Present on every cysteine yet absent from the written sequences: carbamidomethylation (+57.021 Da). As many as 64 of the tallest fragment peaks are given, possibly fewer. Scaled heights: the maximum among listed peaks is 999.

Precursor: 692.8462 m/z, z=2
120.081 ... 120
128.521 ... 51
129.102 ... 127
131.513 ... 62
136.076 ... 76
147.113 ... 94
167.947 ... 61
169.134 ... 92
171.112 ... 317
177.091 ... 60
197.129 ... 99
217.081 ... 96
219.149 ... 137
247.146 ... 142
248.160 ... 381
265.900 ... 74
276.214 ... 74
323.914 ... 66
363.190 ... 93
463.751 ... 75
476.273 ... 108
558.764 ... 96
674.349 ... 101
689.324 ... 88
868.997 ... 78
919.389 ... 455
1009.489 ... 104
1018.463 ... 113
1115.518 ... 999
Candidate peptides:
- AVVPVNADEEWR | high
Formula: C61H93N17O20
Theoretical neutral mass: 1383.6783 Da
Error: -0.3 ppm
Backbone bonds with an ion: 4 of 11
Observed mass: 1383.678 Da
Order not fixed by the main ion series: A1-V2, N6-R12
Interpreted peaks: internal VP-CO at 169.134 | b2 at 171.112 | internal VP at 197.129 | y7 at 919.389 | y8 at 1018.463 | y9 at 1115.518

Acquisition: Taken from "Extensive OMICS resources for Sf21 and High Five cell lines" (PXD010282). Organisms in this study: Spodoptera frugiperda and Trichoplusia ni. The sample: strain: High Five; material: cells; extract: tryptic peptides, high pH reversed-phase prefractionated; method: MaxQuant Andromeda peak list, HCD FTMS. The digesting enzyme was trypsin. Where isotope peaks gave a fragment's charge, it was converted to its singly charged m/z.